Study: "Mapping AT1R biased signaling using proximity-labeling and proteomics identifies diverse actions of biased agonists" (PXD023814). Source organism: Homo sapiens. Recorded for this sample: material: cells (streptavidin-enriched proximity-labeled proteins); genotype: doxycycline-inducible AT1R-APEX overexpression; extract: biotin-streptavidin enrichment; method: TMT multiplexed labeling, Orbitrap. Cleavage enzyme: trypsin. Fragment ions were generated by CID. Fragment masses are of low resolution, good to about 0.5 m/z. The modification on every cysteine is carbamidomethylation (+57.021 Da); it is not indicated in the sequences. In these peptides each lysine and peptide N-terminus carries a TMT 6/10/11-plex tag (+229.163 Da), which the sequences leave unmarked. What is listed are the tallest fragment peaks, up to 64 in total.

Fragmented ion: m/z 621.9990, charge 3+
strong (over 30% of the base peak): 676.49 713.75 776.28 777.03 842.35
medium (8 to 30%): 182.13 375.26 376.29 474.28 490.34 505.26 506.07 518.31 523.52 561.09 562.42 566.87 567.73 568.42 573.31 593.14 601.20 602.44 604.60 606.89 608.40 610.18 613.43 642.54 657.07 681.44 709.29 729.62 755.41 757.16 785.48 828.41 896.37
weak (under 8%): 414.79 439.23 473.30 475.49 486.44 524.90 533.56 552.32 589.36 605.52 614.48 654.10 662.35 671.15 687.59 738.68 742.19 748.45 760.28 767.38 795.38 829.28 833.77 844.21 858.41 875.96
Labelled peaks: y1 = 182.13, y4 = 439.23, y5 = 552.32, b3 = 601.20, b5 = 828.41, b9++ = 657.07, b10++ = 713.75, b11++ = 757.16, b12++ = 785.48, b13++ = 842.35, y8-H2O = 858.41, b12-H2O++ = 776.28, a3 = 573.31, b5 13C = 829.28
Peptide matches:
#1 ELEQVCNPIISGLY	75%
Measured neutral mass: 1862.975 Da